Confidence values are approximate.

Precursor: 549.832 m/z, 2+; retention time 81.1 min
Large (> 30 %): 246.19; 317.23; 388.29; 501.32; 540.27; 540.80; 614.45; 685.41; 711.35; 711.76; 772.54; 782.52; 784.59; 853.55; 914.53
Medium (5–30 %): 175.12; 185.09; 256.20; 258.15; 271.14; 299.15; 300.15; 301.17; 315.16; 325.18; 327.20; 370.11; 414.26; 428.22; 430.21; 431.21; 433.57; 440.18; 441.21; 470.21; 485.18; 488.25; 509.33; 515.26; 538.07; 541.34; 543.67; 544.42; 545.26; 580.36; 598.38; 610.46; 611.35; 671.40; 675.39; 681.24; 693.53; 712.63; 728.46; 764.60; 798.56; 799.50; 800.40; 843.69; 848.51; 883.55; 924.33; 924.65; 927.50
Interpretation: LAAASALLAAAR
Certainty: 0.99
Monoisotopic mass: 1097.6557 Da
Bonds covered: 10 of 11
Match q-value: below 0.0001
Measured neutral mass: 1097.649 Da
Residues the ladder does not order: L1-A2
Fragment annotation:
mz,ion
175.12,y1
185.09,b2
246.19,y2
256.20,b3
299.15,a4 or y3-H2O
317.23,y3
327.20,b4
388.29,y4
414.26,b5
501.32,y5
540.80,precursor-H2O++
580.36,b7-H2O
598.38,b7
614.45,y6
685.41,y7
693.53,b8-H2O
711.35,b8
764.60,b9-H2O
772.54,y8
782.52,b9
853.55,b10
914.53,y10
924.65,b11

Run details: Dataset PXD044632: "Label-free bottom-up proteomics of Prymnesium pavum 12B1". Sample source (organism): Prymnesium parvum. Conditions of this sample: strain: 12B1; material: lyophilized cell pellet; extract: tryptic peptides (urea/SDS lysate). Proteins were proteolysed with trypsin. Precursors were fragmented using CID; instrument: Orbitrap Fusion. Low-resolution MS/MS; allow 0.5 m/z on fragment masses.